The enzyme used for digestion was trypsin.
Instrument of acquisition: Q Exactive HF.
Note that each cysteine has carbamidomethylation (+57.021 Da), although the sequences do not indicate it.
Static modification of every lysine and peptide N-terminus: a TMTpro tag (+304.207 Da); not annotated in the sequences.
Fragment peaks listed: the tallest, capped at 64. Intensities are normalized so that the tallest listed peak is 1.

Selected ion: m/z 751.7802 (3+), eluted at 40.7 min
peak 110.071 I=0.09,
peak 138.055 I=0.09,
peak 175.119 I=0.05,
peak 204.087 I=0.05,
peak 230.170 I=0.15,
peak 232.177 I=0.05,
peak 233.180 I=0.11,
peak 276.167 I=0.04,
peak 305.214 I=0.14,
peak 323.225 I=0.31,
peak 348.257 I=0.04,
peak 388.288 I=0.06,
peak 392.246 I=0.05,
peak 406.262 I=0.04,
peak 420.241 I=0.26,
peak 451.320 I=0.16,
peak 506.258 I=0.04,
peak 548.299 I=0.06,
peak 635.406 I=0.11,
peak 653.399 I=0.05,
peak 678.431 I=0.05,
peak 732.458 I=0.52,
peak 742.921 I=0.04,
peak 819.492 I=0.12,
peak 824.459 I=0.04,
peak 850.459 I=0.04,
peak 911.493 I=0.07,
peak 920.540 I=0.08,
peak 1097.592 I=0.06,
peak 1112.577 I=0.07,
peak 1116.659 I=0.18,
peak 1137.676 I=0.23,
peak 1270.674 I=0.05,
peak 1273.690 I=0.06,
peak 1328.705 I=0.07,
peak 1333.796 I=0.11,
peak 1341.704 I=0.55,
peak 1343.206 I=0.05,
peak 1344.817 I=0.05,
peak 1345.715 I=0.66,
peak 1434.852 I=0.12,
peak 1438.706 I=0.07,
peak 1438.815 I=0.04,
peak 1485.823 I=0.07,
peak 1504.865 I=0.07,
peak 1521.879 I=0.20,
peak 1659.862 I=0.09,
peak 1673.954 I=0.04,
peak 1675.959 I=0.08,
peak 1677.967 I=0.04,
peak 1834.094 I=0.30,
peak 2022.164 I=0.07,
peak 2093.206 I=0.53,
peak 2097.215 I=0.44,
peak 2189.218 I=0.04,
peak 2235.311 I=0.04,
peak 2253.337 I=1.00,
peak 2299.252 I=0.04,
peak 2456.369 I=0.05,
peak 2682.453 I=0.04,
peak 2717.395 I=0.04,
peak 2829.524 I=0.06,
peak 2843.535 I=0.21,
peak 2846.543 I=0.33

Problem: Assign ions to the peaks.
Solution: 451.32: y1, 635.41: y3, 732.46: y4, 819.49: y5, 920.54: y6, 1116.66: y8, 1834.09: y12, 420.24: b1, 1137.68: b5, 1333.80: b7, 1434.85: b8, 1521.88: b9, 1504.87: b9-17, 392.25: a1, 2253.34: prec, 305.21: cleaved tag

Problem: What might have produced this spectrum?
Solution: DPSTKPVTSPPSK
Reliability: almost certain, 99%